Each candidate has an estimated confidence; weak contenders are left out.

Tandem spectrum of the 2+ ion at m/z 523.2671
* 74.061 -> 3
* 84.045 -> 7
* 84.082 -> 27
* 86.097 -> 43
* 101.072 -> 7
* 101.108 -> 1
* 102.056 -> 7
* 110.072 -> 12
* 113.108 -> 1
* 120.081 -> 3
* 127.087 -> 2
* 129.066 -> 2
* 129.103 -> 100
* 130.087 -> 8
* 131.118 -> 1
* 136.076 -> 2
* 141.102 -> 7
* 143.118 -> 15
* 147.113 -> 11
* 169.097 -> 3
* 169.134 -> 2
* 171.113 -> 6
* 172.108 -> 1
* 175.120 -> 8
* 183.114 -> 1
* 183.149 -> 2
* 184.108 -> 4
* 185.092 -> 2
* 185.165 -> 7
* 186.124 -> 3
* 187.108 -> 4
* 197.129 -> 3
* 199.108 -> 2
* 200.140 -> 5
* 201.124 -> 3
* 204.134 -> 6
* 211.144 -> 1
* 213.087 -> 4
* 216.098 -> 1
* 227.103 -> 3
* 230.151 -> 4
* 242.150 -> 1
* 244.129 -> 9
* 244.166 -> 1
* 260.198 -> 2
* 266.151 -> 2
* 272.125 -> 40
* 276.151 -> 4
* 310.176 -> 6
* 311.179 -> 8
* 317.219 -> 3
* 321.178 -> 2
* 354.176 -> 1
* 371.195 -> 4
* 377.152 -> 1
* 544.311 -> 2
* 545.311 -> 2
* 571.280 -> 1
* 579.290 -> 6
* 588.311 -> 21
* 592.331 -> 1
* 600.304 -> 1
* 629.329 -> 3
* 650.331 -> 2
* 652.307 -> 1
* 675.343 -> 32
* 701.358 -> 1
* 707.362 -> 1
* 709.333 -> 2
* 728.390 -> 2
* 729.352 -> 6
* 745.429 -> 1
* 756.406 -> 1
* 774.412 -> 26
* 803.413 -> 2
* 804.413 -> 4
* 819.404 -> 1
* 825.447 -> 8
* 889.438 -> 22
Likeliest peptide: (cam)-VDVSPTSQR
Confidence: very likely
Mods: carbamidomethylation on the N-terminus
Molecular formula: C42H72N14O17
Intensity explained: 53%
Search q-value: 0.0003
Source protein: Aconitate hydratase, mitochondrial (Aco2, Q99KI0)
Neutral mass: 1044.520 Da
Stretches of unproven order: P5-Q8
Fragment assignments:
129.103	a1
272.125	b2
675.343	y6
774.412	y7
889.438	y8
588.311	y5
244.129	a2
175.120	y1
101.072	immonium Q
84.045	immonium Q-NH3
171.113	int. PT-CO
187.108	int. VS
371.195	b3
169.097	int. VS-H2O
74.061	immonium T
199.108	int. PT
185.092	int. SP
571.280	y5-NH3
216.098	int. SQ
756.406	y7-H2O

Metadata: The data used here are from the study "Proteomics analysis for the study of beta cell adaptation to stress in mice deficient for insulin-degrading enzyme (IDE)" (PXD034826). Sample: Mus musculus. Experimental condition: strain: NOD; material: pancreatic islets. Peptides were generated by digestion with trypsin. Which instrument? timsTOF. Fragments with a clear isotope pattern were recalculated as singly charged ions.